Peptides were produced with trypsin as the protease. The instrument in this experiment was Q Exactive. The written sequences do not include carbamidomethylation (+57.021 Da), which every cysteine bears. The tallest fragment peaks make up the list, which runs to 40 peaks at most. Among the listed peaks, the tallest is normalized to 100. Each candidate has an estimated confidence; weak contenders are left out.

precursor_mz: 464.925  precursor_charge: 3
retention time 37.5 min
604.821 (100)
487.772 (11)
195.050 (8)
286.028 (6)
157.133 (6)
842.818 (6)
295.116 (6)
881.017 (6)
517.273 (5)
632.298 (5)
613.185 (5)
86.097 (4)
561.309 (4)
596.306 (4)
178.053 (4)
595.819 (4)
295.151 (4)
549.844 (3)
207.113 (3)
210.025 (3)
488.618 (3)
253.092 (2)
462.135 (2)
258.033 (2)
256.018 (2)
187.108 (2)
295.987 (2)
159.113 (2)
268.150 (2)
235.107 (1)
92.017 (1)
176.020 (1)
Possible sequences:
1. AISFSITRPASSR [60%]
2. AISFSLTRPASSR [30%]
Mass alone cannot separate the I and L versions.
Precursor neutral mass: 1391.753 Da
Peak identities, assuming the first:
y11++: 604.821
y9++: 487.772
a2: 157.133
y5: 517.273
imm L/I: 86.097
y10++: 561.309
y11-NH3++: 596.306
y11-H2O++: 595.819
internal-SF-CO: 207.113
internal-SF: 235.107